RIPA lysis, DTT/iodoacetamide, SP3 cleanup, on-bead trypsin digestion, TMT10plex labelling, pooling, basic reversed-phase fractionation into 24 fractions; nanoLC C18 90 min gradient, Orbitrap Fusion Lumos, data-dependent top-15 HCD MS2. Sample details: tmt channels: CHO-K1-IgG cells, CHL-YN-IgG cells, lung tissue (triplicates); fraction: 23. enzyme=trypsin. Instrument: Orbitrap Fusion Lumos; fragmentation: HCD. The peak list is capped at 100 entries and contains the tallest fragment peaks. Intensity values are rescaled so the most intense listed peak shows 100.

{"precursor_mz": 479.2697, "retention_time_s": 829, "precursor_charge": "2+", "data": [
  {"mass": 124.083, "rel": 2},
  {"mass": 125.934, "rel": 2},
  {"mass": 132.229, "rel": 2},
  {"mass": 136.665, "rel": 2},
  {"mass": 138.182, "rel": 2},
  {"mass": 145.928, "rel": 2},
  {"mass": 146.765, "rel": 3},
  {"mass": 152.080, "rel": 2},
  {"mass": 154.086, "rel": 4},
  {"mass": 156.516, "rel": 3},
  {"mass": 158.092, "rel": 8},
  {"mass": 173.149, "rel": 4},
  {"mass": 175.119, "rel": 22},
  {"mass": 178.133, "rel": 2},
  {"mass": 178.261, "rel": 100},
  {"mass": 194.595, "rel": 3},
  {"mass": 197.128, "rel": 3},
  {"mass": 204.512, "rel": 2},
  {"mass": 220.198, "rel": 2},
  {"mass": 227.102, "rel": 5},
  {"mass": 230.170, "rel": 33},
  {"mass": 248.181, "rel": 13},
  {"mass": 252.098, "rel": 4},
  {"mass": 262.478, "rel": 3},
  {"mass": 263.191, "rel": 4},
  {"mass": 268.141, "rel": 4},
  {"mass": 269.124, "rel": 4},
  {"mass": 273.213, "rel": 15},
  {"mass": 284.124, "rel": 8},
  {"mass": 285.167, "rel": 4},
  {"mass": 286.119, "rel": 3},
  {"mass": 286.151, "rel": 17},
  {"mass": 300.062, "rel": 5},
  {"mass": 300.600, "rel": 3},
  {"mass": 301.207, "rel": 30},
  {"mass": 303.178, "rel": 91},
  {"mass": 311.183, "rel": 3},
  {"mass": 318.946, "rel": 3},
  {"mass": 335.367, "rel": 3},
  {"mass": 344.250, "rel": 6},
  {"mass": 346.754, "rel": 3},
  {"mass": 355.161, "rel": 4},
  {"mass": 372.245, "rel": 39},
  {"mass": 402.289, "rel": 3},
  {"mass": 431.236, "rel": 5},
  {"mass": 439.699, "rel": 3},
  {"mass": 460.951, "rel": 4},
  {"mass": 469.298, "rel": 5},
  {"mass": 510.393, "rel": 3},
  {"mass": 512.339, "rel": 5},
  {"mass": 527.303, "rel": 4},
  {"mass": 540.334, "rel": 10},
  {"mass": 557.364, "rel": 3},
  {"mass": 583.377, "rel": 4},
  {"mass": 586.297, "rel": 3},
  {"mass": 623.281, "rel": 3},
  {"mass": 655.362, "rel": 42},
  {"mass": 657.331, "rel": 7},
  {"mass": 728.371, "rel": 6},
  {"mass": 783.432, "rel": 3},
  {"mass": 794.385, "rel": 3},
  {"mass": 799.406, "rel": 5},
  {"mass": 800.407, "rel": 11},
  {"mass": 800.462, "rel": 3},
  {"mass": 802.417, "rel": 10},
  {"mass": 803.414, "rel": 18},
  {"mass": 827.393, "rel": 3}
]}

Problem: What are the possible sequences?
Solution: (+229.16)-AAPADQR
Certainty: 0.99
Also possible: none

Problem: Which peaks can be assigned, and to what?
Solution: y1-17 at 158.092 | y1 at 175.119 | cleaved tag at 230.170 | a1 at 273.213 | internal PAD at 284.124 | y2-18 at 285.167 | y2-17 at 286.151 | b1 at 301.207 | y2 at 303.178 | a2 at 344.250 | internal APAD at 355.161 | b2 at 372.245 | b3 at 469.298 | a4 at 512.339 | b4 at 540.334 | y5 at 586.297 | b5 at 655.362 | y6 at 657.331

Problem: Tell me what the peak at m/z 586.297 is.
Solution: m/z 586.297 is labelled y5, which refers to the last 5 residues (PADQR), charge 1+.

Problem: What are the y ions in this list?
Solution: y1, y2, y5 and y6.